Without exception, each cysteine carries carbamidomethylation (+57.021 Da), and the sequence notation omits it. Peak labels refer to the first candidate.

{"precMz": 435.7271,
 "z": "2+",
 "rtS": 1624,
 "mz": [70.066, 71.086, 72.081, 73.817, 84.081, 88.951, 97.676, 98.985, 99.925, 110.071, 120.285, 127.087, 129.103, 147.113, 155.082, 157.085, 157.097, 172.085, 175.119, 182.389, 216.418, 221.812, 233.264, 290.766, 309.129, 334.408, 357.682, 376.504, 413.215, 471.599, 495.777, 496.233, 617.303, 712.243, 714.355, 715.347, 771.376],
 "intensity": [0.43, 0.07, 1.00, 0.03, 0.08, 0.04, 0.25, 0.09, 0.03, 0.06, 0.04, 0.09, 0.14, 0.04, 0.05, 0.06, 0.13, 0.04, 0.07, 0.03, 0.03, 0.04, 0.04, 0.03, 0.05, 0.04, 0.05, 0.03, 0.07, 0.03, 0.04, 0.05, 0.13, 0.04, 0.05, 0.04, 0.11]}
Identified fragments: y1 +K = 147.11 | y3 +HE = 413.22 | y5 +GF = 617.30 | y6 +P = 714.36 | y6^2 = 357.68 | y7 +G = 771.38 | b2 +VG = 157.10 | a2 = 129.10 | int(GP-CO) = 127.09 | int(GP) = 155.08 | P immonium = 70.07 | V immonium = 72.08 | K-NH3 immonium = 84.08 | H immonium = 110.07
Ranked matches:
#1 VGPGFHEK [almost certain]
Mods: none
Molecular formula: C40H59N11O11
Monoisotopic mass: 869.4396 Da
Precursor mass error: +0.1 ppm
Share of listed intensity explained: 67%
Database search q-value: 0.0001
From protein: Uncharacterized protein (LtaPh_2830000, A0A640KL84)
Protein positions: 38-45
Species: Leishmania tarentolae
Order taken from the database: G4-F5, H6-E7

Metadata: Species listed for the study: Leishmania tarentolae and Trypanosoma cruzi cruzi. Proteins were proteolysed with trypsin. Setup: Q Exactive, HCD.